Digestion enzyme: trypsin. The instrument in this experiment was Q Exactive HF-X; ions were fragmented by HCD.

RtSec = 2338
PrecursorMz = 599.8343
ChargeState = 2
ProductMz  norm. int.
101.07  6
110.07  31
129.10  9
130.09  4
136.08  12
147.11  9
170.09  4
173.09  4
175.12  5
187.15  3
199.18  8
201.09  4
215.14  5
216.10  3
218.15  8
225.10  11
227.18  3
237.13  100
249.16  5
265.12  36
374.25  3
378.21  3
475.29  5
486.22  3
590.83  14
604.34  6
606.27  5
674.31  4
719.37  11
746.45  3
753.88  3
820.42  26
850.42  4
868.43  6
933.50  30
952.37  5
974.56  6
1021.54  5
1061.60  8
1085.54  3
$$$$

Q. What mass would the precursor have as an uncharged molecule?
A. First m/z − 1.00728, then × 2: 1197.654 Da.

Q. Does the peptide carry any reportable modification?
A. No, there is none to report.

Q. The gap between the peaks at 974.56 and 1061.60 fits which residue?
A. A residue mass of 87.03, that of serine (S), matches the observed gap of 87.04.

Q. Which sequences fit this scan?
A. HSDLSISQIAK
Confidence: 0.99

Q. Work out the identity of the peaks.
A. 110.07 -> Imm-H, 590.83 -> precursor-H2O^2, 225.10 -> b2, 147.11 -> y1, 129.10 -> y1-H2O, 1061.60 -> y10, 218.15 -> y2, 974.56 -> y9, 101.07 -> Imm-Q, 868.43 -> b8, 850.42 -> b8-H2O, 130.09 -> y1-NH3, 746.45 -> y7
Probably co-isolated: TYLTDETNIK [z=2] - 265.12 -> b2, 374.25 -> y3, 378.21 -> b3, 475.29 -> y4, 604.34 -> y5, 719.37 -> y6, 820.42 -> y7, 933.50 -> y8